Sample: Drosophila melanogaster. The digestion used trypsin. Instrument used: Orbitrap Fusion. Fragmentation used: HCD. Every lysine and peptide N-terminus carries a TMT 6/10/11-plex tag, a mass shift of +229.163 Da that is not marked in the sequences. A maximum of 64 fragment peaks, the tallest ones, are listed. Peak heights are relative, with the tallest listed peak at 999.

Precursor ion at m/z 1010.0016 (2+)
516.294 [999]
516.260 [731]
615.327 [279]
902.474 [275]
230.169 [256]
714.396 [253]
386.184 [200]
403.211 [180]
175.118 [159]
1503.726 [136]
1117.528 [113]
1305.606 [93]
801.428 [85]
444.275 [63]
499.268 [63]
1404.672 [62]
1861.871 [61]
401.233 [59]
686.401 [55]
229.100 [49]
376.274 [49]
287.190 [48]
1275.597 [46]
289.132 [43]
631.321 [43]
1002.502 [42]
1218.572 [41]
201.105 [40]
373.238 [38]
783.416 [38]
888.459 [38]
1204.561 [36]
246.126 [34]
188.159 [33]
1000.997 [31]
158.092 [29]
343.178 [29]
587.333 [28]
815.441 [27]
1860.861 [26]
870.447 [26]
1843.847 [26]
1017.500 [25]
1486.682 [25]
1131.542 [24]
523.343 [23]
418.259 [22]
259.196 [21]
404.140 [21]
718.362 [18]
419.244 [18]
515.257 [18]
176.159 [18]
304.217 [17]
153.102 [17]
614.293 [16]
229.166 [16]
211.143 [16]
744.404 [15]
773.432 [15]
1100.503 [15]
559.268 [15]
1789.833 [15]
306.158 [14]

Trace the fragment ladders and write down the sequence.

At charge 2+, a precursor m/z of 1010.0016 gives a neutral mass of 2017.989 Da.

y-ion series, C-terminus onward, starting at 19.018 (water plus a proton):
y1 175.118: +156.100 = R
y2 306.158: +131.040 = M
y3 403.211: +97.053 = P
y4 516.294: +113.083 = L/I
y5 631.321: +115.027 = D
y6 744.404: +113.083 = L/I
y7 815.441: +71.037 = A
y8 902.474: +87.033 = S
y9 1017.500: +115.026 = D
y10 1131.542: +114.042 = N
y11 1218.572: +87.030 = S
y12 1305.606: +87.034 = S
y13 1404.672: +99.066 = V
Last y ion to MH+: 614.32 = a gap (residues unknown)

b ladder from the N-terminus, baseline proton = 1.007:
b1 287.190: +286.183 = G with the terminal +229.16
b2 401.233: +114.043 = N
b3 516.260: +115.027 = D
b4 615.327: +99.067 = V
b5 714.396: +99.069 = V
b6 801.428: +87.032 = S
b7 888.459: +87.031 = S
b8 1002.502: +114.043 = N
b9 1117.528: +115.026 = D
b10 1204.561: +87.033 = S
b11 1275.597: +71.036 = A

The sequence assigned to this spectrum is GNDVVSSNDSALDLPMR, and its computed mass is 2017.994 Da. Telling L from I takes more than these masses.

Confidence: 0.99
Fragment assignments: 175.118 = y1 | 306.158 = y2 | 403.211 = y3 | 516.294 = y4 | 631.321 = y5 | 744.404 = y6 | 815.441 = y7 | 902.474 = y8 | 1017.500 = y9 | 1131.542 = y10 | 1218.572 = y11 | 1305.606 = y12 | 1404.672 = y13 | 287.190 = b1 | 401.233 = b2 | 516.260 = b3 | 615.327 = b4 | 714.396 = b5 | 801.428 = b6 | 888.459 = b7 | 1002.502 = b8 | 1117.528 = b9 | 1204.561 = b10 | 1275.597 = b11 | 158.092 = y1-NH3 | 289.132 = y2-NH3 | 386.184 = y3-NH3 | 499.268 = y4-NH3 | 614.293 = y5-NH3 | 783.416 = b6-H2O | 870.447 = b7-H2O | 1100.503 = b9-NH3 | 1486.682 = b13-NH3 | 259.196 = a1 | 373.238 = a2 | 587.333 = a4 | 686.401 = a5 | 773.432 = a6 | 1000.997 = precursor-H2O 2+ | 201.105 = int(PM-CO) | 211.143 = int(LP) | 229.100 = int(PM) | 404.140 = int(SSND) | 230.169 = whole tag